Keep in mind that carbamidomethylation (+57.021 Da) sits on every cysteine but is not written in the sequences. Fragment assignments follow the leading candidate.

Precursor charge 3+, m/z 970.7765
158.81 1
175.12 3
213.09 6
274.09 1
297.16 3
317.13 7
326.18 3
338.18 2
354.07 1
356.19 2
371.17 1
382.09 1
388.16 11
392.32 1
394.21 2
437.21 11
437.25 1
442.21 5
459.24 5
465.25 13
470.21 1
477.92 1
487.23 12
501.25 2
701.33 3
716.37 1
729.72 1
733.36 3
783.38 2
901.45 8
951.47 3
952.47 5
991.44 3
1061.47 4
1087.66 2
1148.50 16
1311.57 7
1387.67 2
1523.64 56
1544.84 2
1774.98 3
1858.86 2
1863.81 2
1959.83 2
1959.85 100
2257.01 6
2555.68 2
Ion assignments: 175.12 y1 +R, 338.18 y2 +Y, 501.25 y3 +Y, 701.33 y5 +AE, 1061.47 y8 +AAW(+31.99), 1148.50 y9 +S, 1311.57 y10 +Y, 1523.64 y12 +PD, 1959.85 y17, 317.13 b3 +MGQ, 388.16 b4 +A, 487.23 b5 +V, 951.47 b11, 1387.67 b16, 470.21 b5-NH3, 459.24 a5, 213.09 internal PD, 297.16 internal APAG, 356.19 internal GQAV, 394.21 internal PAPAG, 437.21 internal PPGGQ, 465.25 internal PAPAGA
Best match: MGQAVPAPAGAPPGGQPDYSAAW(+31.99)AEYYR
Probability: 40%

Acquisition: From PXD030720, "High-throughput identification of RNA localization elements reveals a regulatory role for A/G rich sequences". The sample derives from Mus musculus. Desthiobiotinylated in vitro transcribed RNA probes on streptavidin beads incubated with differentiated CAD or N2a cell lysate; eluates TCA-precipitated, microwave-assisted trypsin digestion; nanoAcquity UPLC with Q Exactive, HCD; MaxQuant label-free. Proteolytic enzyme: trypsin. MS instrument: Q Exactive HF. These are deconvoluted peaks, so an ion of higher charge, the precursor included, can appear at its 1+ m/z.